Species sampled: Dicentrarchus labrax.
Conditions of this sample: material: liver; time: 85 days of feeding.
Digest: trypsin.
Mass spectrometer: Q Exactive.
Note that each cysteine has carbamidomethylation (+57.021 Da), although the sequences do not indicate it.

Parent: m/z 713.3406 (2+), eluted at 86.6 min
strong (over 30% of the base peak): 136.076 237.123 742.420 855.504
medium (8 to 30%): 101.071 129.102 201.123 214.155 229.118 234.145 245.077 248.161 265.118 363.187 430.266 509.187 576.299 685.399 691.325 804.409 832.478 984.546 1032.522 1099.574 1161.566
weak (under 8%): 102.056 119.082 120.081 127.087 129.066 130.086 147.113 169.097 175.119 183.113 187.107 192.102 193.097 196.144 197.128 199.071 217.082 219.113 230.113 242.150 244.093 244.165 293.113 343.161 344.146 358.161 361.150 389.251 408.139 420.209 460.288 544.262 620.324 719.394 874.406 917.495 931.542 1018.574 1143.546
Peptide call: TYEDILDNVDTK
ID confidence: 99%
Modified residues: none | Chemical formula: C61H96N14O25 | Calculated monoisotopic mass: 1424.6671 Da | Precursor mass error: -0.3 ppm | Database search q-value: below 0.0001 | Species: Dicentrarchus labrax | Neutral mass: 1424.667 Da | Order not fixed by the main ion series: T1-Y2, N8-V9
Peak identities:
y1: 147.113
y2: 248.161
y3: 363.187
y5: 576.299
y6: 691.325
y7: 804.409
y8: 917.495
y9: 1032.522
y10: 1161.566
b2: 265.118
b4: 509.187
y1-H2O: 129.102
y1-NH3: 130.086
y10-H2O: 1143.546
a2: 237.123
internal DT-H2O: 199.071
internal DI-CO: 201.123
internal DT: 217.082
internal DI: 229.118
internal ED: 245.077
internal YE: 293.113
internal LDN: 343.161
internal EDI: 358.161
internal YED: 408.139
Imm-E: 102.056
Imm-Y: 136.076